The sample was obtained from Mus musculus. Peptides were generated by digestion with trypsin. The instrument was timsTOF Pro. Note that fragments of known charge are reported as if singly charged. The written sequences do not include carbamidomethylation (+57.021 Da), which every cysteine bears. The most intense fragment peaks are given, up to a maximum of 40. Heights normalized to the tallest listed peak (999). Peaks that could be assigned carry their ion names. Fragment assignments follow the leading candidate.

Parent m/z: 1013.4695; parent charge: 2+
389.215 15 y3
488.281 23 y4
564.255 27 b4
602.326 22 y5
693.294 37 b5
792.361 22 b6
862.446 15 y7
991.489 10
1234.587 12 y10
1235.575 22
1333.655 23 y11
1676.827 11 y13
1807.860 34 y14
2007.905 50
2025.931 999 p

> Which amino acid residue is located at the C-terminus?
K, lysine.

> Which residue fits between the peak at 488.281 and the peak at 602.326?
Spacing 114.045 -> asparagine (N), residue mass 114.043.

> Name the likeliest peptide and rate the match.
MSMK(hib)EVDEQM(ox)LNVQNK
P(correct): 0.90
Lower-ranked matches: -

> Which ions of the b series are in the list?
b4, b5 and b6.

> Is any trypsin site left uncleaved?
Zero.

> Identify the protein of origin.
Tubulin beta-4B chain (Tubb4b, P68372), residues 321 to 336 (not unique: other genes encoding it, 3).